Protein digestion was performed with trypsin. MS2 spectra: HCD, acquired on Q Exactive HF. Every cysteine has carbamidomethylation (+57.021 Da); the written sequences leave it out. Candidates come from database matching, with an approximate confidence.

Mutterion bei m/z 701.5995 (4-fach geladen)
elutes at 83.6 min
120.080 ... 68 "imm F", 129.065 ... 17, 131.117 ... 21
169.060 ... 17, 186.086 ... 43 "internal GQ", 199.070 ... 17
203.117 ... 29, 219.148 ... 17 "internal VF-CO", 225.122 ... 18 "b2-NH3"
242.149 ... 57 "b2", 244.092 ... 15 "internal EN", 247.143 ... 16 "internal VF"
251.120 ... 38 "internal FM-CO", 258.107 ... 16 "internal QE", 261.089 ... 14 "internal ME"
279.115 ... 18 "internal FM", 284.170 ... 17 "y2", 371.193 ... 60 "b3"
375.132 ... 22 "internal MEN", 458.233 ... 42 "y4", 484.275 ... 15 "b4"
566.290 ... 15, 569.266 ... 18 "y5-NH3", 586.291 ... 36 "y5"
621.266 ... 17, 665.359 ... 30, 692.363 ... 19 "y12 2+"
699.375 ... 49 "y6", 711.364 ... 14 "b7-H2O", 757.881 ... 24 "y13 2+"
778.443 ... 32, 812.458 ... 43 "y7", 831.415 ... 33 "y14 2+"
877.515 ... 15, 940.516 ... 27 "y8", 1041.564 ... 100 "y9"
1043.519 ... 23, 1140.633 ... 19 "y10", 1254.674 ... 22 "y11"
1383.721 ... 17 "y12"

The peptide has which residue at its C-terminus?
Lysine (K).

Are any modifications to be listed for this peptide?
No reportable modification.

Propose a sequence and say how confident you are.
- LQELTGSEGQVFMENVTQLLQSSHK | 99%

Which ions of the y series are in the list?
y2, y4, y5, y6, y7, y8, y9, y10, y11, y12, y13 and y14.